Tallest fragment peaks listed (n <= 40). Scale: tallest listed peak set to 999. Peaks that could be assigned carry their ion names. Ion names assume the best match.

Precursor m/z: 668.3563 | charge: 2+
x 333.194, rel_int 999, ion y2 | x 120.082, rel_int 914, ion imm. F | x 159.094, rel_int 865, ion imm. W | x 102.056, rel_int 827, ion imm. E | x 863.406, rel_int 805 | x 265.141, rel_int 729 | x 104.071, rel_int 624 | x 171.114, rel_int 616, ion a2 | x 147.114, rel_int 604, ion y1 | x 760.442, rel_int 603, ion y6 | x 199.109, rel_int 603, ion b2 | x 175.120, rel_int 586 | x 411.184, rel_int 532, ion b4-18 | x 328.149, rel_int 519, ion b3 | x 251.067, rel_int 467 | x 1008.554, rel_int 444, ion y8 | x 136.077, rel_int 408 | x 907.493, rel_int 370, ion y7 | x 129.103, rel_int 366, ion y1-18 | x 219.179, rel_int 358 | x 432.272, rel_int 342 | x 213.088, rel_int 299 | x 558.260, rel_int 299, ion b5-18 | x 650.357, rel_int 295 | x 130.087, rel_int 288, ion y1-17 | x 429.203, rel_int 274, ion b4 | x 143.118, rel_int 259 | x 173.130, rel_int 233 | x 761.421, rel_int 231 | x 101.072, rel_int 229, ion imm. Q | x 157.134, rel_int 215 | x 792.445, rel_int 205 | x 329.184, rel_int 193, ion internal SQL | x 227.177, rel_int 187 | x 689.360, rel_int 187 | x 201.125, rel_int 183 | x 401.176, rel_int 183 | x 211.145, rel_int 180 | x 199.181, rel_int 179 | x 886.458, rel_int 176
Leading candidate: [+27.9949]-GLETFSQLVWK [0.90]
PTMs: formylation on the N-terminus
Elemental formula: C63H94N14O18
Precursor error: +8.2 ppm
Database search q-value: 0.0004
Source protein: Beta-hexosaminidase subunit alpha (HEXA, P06865)
Residues: 138-148
Observed mass: 1334.698 Da
Stretches of unproven order: G1-L2, S6-V9

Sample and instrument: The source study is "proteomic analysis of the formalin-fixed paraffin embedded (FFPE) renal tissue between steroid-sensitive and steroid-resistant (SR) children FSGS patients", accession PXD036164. The biological source of the sample is Homo sapiens. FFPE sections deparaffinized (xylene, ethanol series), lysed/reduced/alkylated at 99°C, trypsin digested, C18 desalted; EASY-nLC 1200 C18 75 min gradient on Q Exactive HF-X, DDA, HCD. Experimental condition: material: kidney biopsy, formalin-fixed paraffin-embedded; clinical group: focal segmental glomerulosclerosis (children). Digestion: trypsin. MS2 fragmentation method: HCD.